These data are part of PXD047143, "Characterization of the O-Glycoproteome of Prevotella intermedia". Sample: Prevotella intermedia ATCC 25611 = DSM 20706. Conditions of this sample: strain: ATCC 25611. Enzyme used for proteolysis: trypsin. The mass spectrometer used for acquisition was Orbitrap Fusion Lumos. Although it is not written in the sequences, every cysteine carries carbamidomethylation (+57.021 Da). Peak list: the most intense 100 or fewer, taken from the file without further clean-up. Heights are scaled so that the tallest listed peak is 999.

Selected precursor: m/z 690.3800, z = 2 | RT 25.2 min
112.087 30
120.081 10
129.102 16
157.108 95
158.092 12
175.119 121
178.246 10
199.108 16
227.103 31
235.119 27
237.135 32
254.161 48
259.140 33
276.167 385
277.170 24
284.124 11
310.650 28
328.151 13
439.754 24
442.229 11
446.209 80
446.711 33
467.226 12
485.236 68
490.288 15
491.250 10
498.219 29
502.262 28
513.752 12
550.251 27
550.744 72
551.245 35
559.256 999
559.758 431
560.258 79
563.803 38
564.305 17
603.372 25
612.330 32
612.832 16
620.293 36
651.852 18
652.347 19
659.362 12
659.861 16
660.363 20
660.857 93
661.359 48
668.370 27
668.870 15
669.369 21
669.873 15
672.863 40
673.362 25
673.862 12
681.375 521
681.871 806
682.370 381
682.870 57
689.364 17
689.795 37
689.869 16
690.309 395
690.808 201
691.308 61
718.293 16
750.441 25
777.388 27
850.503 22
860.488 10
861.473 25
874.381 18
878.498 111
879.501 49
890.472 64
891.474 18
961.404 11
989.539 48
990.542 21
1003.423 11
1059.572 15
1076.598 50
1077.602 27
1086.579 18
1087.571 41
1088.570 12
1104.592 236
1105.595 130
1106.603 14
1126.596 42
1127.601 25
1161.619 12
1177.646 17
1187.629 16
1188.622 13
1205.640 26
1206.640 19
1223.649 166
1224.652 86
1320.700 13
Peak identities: 175.12 y(1) +R | 276.17 y(2) +T | 502.26 y(4) +PE | 777.39 y(6) +FQ | 890.47 y(7) +I | 989.54 y(8) +V | 1126.60 y(9) +H | 563.80 y(9)^2 | 1223.65 y(10) +P | 612.33 y(10)^2 | 254.16 b(2) +RP | 490.29 b(4) +HV | 603.37 b(5) +I | 750.44 b(6) +F | 878.50 b(7) +Q | 439.75 b(7)^2 | 1104.59 b(9) +PE | 1205.64 b(10) +T | 157.11 y(1)-18 | 158.09 y(1)-17 | 259.14 y(2)-17 | 485.24 y(4)-17 | 237.14 b(2)-17 | 860.49 b(7)-18 | 861.47 b(7)-17 | 1086.58 b(9)-18 | 1087.57 b(9)-17 | 1187.63 b(10)-18 | 850.50 a(7) | 1076.60 a(9) | 1177.65 a(10) | 681.38 p-18^2 | 681.87 p-17^2 | 199.11 internal PE-28 | 227.10 internal PE | 235.12 internal PH | 328.15 internal PET | 112.09 imm R-17 | 120.08 imm F | 277.17 y(2) M+1 | 564.31 y(9)^2 M+1 | 612.83 y(10)^2 M+1 | 682.37 p-17^2 M+1 | 682.87 p-17^2 M+2 | 879.50 b(7) M+1 | 891.47 y(7) M+1 | 990.54 y(8) M+1 | 1077.60 a(9) M+1 | 1088.57 b(9)-17 M+1 | 1105.60 b(9) M+1 | 1106.60 b(9) M+2 | 1127.60 y(9) M+1 | 1188.62 b(10)-18 M+1 | 1206.64 b(10) M+1 | 1224.65 y(10) M+1
Call: RPHVIFQPETR
Confidence in the match: 99%
Formula: C62H98N20O16; Theoretical neutral mass: 1378.7470 Da; Mass error: -1.1 ppm; Share of listed intensity explained: 58%; Backbone bonds with an ion: 9 of 10; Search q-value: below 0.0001; Neutral mass: 1378.745 Da; Order not shown by the fragments: P8-E9